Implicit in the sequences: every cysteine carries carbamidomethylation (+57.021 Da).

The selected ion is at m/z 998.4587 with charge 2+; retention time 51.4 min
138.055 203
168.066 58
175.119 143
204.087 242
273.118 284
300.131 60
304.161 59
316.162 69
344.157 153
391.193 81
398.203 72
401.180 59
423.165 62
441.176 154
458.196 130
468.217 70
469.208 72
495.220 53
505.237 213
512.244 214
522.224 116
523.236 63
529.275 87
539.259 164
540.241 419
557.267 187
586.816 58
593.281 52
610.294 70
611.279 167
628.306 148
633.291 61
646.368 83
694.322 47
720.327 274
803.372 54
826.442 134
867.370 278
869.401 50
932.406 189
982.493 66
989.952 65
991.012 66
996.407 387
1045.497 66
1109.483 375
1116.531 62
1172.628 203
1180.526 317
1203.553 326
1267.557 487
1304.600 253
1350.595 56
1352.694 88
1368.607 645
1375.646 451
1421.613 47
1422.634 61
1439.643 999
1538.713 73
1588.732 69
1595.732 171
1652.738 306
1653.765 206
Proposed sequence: ASNAGGVATSALEM(ox)SQNSQ(deam)R
How sure: 99%
Formula: C77H130N26O34S; Calculated mass: 1994.8963 Da; Precursor error: +3.3 ppm; Matched intensity: 74%; Bond coverage: 17 of 19; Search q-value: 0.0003
Fragment annotation: 175.119 is y1, 304.161 is y2, 391.193 is y3, 505.237 is y4, 633.291 is y5, 720.327 is y6, 867.370 is y7, 996.407 is y8, 1109.483 is y9, 1180.526 is y10, 1267.557 is y11, 1368.607 is y12, 1439.643 is y13, 1538.713 is y14, 1595.732 is y15, 273.118 is b3, 344.157 is b4, 401.180 is b5, 458.196 is b6, 557.267 is b7, 628.306 is b8, 932.406 is y8-CH4SO, 1045.497 is y9-CH4SO, 1116.531 is y10-CH4SO, 1203.553 is y11-CH4SO, 1304.600 is y12-CH4SO, 1350.595 is y12-H2O, 1375.646 is y13-CH4SO, 441.176 is b6-NH3, 539.259 is b7-H2O, 540.241 is b7-NH3, 610.294 is b8-H2O, 611.279 is b8-NH3, 982.493 is b12-H2O, 316.162 is a4, 529.275 is a7, 300.131 is int(NAGG)

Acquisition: Cleaved with trypsin.